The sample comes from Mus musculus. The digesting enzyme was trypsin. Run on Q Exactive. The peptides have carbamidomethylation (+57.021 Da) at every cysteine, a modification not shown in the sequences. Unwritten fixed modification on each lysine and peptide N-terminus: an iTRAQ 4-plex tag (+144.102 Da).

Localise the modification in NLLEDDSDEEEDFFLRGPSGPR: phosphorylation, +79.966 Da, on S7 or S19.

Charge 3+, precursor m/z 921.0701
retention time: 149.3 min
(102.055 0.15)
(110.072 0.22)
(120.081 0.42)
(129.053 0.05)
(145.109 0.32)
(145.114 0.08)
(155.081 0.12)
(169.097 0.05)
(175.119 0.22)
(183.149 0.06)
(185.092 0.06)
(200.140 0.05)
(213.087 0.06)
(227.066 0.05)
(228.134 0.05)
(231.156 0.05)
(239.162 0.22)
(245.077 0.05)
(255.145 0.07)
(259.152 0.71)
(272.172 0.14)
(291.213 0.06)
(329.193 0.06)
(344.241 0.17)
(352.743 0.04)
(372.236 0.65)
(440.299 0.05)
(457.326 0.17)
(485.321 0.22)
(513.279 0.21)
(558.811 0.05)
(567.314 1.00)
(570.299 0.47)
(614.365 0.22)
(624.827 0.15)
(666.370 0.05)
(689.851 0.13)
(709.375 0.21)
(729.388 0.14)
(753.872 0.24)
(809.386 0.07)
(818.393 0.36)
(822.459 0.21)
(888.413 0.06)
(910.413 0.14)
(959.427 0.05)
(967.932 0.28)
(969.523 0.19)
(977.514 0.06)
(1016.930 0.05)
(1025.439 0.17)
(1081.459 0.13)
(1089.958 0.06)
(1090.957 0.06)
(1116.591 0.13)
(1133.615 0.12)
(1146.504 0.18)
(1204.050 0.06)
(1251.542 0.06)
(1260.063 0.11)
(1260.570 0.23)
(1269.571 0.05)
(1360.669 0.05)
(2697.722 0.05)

Modification site S7, peptide NLLEDDS[Phospho]DEEEDFFLRGPSGPR. It is S7, and not S19, that fits y10^2+ at 567.314, y6 at 570.299 and y14^2+ at 818.393.

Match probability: 0.90
Fragment annotation: 102.055 (immonium E) | 120.081 (immonium F) | 145.109 (intact tag) | 155.081 (internal-GP) | 175.119 (y1) | 185.092 (internal-PS) | 227.066 (internal-ED-H2O) | 231.156 (a1) | 245.077 (internal-ED) | 255.145 (y2-NH3) | 259.152 (b1) | 272.172 (y2) | 329.193 (y3) | 344.241 (a2) | 372.236 (b2) | 457.326 (a3) | 485.321 (b3) | 513.279 (y5) | 567.314 (y10^2+) | 570.299 (y6) | 614.365 (b4) | 624.827 (y11^2+) | 709.375 (y7-NH3) | 729.388 (b5) | 753.872 (y13^2+) | 809.386 (y14-H2O^2+) | 818.393 (y14^2+) | 822.459 (y8-NH3) | 888.413 (p-H3PO4^3+) | 910.413 (y16-H3PO4^2+) | 967.932 (y17-H3PO4^2+) | 969.523 (y9-NH3) | 1025.439 (y18-H3PO4^2+) | 1089.958 (y19-H3PO4^2+) | 1116.591 (y10-NH3) | 1133.615 (y10) | 1146.504 (y20-H3PO4^2+) | 1360.669 (y12-NH3)